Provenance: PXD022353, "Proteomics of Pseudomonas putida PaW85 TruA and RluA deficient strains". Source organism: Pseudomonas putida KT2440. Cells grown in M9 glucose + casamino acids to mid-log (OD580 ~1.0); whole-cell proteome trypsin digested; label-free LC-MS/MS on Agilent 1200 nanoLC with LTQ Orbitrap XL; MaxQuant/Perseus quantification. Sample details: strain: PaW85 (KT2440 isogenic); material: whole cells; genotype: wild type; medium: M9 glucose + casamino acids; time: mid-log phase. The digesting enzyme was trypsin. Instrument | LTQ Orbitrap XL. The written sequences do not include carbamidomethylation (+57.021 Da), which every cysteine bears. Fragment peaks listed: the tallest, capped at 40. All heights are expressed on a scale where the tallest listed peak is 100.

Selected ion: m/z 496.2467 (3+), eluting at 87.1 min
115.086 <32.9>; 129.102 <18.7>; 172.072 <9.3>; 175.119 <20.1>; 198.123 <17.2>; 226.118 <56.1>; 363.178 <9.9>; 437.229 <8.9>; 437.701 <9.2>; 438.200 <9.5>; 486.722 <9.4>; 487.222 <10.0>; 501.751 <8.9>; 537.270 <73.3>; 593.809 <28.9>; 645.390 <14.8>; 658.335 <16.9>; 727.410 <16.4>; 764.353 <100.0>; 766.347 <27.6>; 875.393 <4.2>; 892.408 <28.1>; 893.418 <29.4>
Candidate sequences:
#1 GNELAEGIRADADR (very likely)
Modifications: none | Monoisotopic mass: 1485.7172 Da | Intensity explained: 30% | Bonds covered: 6 of 13 | Measured neutral mass: 1485.718 Da | Residues whose order the peaks leave open: G1-N2, G7-D13
Ion assignments:
ion	m/z
b2	172.07
y1	175.12
y8(2+)	437.23
y9(2+)	501.75
y10(2+)	537.27
y11(2+)	593.81
y12(2+)	658.34